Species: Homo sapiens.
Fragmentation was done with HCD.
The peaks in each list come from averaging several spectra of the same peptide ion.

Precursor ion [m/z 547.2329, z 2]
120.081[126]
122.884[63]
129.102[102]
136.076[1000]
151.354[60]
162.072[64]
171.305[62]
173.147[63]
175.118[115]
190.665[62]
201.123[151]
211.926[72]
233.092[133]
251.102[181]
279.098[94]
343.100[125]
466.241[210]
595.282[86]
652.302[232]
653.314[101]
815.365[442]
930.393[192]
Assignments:
  136.076 imm(Y)
  815.365 y7
  652.302 y6
  466.241 y4
  930.393 y8
  251.102 a2
  120.081 imm(F)
  175.118 y1
  653.314 y6 isotope
  279.098 b2
  595.282 y5
Possible peptides:
#1 YDYGESGFR [confident, 99%]
Modifications: none; Molecular formula: C49H64N12O17; Calculated monoisotopic mass: 1092.4512 Da; Intensity explained: 74%; Backbone bonds with an ion: 6 of 8